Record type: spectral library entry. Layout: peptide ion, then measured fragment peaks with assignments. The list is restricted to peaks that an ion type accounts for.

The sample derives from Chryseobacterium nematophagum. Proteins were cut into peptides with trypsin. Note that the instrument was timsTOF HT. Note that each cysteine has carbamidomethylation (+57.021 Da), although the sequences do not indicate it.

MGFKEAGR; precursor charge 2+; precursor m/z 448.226
(895.450,92) (parent),
(764.404,100) (y7),
(747.380,6) (y7-NH3),
(707.383,45) (y6),
(560.315,81) (y5),
(432.219,73) (y4),
(414.212,7) (y4-H2O),
(333.189,7) (int GFK),
(303.176,17) (y3)
Confidence in the match: high, 99%